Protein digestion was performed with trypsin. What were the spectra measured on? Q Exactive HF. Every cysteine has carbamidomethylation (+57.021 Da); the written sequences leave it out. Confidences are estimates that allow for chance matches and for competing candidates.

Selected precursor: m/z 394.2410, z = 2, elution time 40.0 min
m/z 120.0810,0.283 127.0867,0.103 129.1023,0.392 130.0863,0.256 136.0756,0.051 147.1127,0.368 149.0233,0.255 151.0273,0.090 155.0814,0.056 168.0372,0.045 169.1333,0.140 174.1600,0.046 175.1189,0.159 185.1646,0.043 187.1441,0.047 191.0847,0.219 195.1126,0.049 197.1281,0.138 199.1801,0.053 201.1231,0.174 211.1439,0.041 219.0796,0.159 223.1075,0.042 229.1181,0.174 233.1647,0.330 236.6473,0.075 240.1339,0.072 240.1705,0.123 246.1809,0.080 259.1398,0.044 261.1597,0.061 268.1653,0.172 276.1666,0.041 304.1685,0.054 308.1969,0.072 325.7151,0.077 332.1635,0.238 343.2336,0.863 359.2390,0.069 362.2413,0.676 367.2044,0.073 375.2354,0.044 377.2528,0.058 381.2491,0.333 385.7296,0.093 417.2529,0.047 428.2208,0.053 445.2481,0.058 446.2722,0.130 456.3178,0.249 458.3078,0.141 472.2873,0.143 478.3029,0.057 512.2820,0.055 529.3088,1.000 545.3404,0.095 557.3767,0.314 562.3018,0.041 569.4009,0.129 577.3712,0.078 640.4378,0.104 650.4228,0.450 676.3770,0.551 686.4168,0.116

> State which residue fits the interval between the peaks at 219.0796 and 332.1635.
Measured gap 113.0839 versus residue mass 113.0841: a match to leucine or isoleucine (L/I).

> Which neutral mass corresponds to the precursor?
(m/z − 1.00728) × 2 = 786.467 Da.

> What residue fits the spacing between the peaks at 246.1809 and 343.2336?
Delta = 97.0527; match: proline (P) (residue mass 97.0528).

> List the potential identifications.
M(ox)ALIPVK
Assignment confidence: high
Alternatives: none

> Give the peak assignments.
y1-H2O (129.1023); y1-NH3 (130.0863); y1 (147.1127); b2-CH4SO (155.0814); a2 (191.0847); b2 (219.0796); y2 (246.1809); b3-CH4SO (268.1653); a3 (304.1685); b3 (332.1635); y3 (343.2336); p-CH4SO++ (362.2413); b4-CH4SO (381.2491); p-NH3++ (385.7296); a4 (417.2529); b4 (445.2481); y4 (456.3178); b5-CH4SO (478.3029); y5 (569.4009); b6-CH4SO (577.3712); y6 (640.4378)
Another precursor seems to contribute: IFGPVTR [z=2] - y1 (175.1189); b2 (261.1597); y2 (276.1666); y3 (375.2354); y4 (472.2873); y5 (529.3088); y6 (676.3770)